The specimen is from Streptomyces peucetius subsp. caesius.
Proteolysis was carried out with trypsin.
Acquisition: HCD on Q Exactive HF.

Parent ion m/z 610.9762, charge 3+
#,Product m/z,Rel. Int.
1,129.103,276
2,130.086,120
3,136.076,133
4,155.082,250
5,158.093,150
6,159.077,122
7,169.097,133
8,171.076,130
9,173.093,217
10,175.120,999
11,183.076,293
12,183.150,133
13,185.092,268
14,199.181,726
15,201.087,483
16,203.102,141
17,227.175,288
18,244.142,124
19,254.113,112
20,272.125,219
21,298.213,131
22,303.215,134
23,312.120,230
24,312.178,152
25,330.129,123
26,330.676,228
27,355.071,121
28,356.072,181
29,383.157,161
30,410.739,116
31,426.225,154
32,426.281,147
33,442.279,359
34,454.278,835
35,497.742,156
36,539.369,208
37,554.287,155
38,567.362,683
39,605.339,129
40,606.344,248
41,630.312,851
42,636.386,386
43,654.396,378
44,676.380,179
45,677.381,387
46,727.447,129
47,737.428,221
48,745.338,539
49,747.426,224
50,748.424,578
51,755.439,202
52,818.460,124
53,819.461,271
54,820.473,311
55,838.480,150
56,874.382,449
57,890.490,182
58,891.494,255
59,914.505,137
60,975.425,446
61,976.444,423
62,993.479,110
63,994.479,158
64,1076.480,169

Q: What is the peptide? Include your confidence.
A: RSPLLSTTTEDGFNHR
ID confidence: confident, 99%

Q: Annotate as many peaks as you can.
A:
y1-NH3	158.093
y1	175.120
b2	244.142
y2	312.178
y3	426.225
a4	426.281
b4	454.278
a5	539.369
b5	567.362
y5	630.312
b6-H2O	636.386
b6	654.396
a7	727.447
b7-H2O	737.428
y6	745.338
b7	755.439
b8-H2O	838.480
y7	874.382
y8	975.425
y9	1076.480
Probable second peptide in the scan: EAEAAAAYPLGR (2+, m/z 609.81): b2 201.087, b3 330.129, y4 442.279, y5 605.339, y6 676.380